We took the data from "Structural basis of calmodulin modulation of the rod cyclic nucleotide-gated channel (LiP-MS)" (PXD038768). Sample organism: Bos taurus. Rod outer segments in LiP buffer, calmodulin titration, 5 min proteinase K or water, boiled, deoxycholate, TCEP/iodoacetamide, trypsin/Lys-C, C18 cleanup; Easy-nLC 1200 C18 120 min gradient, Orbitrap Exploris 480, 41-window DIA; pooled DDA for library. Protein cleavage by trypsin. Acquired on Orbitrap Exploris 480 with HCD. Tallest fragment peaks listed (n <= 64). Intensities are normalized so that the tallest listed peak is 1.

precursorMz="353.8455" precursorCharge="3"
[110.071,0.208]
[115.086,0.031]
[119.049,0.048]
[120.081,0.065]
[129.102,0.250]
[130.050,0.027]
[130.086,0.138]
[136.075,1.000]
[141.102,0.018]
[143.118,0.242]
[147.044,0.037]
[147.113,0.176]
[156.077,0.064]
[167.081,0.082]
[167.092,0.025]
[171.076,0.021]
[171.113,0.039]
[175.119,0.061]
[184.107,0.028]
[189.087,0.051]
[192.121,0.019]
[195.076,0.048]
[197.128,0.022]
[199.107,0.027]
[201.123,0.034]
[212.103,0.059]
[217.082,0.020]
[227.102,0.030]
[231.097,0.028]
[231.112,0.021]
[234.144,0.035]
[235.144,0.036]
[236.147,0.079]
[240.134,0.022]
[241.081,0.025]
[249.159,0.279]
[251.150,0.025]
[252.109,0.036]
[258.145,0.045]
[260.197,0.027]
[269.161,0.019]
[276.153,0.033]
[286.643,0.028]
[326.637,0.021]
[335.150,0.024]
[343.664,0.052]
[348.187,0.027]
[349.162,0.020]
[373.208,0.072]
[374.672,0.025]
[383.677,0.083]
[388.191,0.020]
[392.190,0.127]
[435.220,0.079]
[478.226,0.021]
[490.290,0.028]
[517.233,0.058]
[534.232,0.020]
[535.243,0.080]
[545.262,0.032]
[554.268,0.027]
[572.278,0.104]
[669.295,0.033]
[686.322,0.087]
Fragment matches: Imm-H = 110.07 | y_1-H2O+ = 129.10 | y_1-NH3+ = 130.09 | Imm-Y = 136.08 | y_1+ = 147.11 | internal PN-CO = 184.11 | internal PN = 212.10 | y_2+ = 234.14 | a_2+ = 249.16 | internal NH = 252.11 | y_5++ = 286.64 | y_6-NH3++ = 335.15 | y_6++ = 343.66 | y_3+ = 348.19 | internal PNH = 349.16 | y_7-NH3++ = 383.68 | y_7++ = 392.19 | y_4+ = 435.22 | y_5-H2O+ = 554.27 | y_5+ = 572.28 | y_6-NH3+ = 669.30 | y_6+ = 686.32
Candidate: YIPNHSNSK
Probability: 99%
Modified residues: none | Calculated monoisotopic mass: 1058.5145 Da | Error: +0.2 ppm | Share of listed intensity explained: 62% | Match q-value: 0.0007 | Protein match: Microtubule associated protein 1B (MAP1B, A0A3Q1MTY6) | Residues: 2357-2365 | Protein's organism: Bos taurus | Neutral mass: 1058.515 Da